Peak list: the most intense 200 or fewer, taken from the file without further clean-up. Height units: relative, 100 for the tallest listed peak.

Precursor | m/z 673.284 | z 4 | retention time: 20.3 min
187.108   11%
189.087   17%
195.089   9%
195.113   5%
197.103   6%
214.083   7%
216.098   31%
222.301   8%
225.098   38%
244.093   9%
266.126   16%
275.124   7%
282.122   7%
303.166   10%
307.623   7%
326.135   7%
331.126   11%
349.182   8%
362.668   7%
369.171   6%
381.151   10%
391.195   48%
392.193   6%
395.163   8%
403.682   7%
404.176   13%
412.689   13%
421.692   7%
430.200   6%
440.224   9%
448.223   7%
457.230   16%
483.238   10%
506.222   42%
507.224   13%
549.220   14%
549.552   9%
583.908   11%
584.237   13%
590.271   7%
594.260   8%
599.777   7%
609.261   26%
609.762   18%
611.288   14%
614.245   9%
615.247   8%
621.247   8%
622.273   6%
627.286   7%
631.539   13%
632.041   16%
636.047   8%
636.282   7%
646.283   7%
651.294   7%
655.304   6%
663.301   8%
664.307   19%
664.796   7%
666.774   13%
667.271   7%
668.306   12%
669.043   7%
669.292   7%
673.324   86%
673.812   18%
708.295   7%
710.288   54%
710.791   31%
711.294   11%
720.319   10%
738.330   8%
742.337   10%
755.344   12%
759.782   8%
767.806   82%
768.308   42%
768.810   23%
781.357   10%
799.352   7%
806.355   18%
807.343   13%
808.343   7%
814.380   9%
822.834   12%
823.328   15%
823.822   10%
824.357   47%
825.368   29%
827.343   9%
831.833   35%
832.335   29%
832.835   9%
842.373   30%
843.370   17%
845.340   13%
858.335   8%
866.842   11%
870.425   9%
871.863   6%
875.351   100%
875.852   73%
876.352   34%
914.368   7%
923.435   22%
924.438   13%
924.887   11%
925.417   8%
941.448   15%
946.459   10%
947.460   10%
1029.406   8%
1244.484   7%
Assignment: TSR(cit)HQGSSVSQDSDSERHSDDSER
Confidence: 90%
Mods: citrullination on R3
Theoretical neutral mass: 2689.1196 Da
Explained intensity: 66%
Bonds covered: 16 of 23
Taxon: Homo sapiens
Order taken from the database: T1-S2, R3-H4, S15-R17, H18-S19, S22-R24
Ion assignments: y3 391.195, y4 506.222, y5 621.247, y7 845.340, y10++ 609.261, y11++ 666.774, y12++ 710.288, y13++ 767.806, y14++ 831.833, y15++ 875.351, y15+++ 583.908, y16++ 924.887, b2 189.087, b4 483.238, b5 611.288, b6 668.306, b7 755.344, b8 842.373, b8++ 421.692, b9 941.448, b12++ 636.282, y14-H2O++ 822.834, y14-NH3++ 823.328, y15-NH3++ 866.842, b5-NH3 594.260, b7-H2O++ 369.171, b8-H2O 824.357, b8-H2O++ 412.689, b9-H2O 923.435, b12-H2O++ 627.286, a8 814.380, internal SV 187.108, internal HS-CO 197.103, internal SQ 216.098, internal HS 225.098, internal QD 244.093, internal HQ 266.126, internal SQD 331.126, y4 isotope 507.224, y15+++ isotope 584.237, y10++ isotope 609.762, y11++ isotope 667.271, y12++ isotope 710.791, y12++ 2nd isotope 711.294, y13++ isotope 768.308, y13++ 2nd isotope 768.810, b8-H2O isotope 825.368, y14++ isotope 832.335, y14++ 2nd isotope 832.835, b8 isotope 843.370, y15++ isotope 875.852, y15++ 2nd isotope 876.352, b9-H2O isotope 924.438

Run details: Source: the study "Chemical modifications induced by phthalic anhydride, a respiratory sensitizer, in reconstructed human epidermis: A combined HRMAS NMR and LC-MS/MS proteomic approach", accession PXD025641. Sample origin: Homo sapiens. Sample details: material: reconstructed human epidermis; treatment: phthalic anhydride (13C). Protease for the digest: trypsin. MS instrument: Q Exactive HF.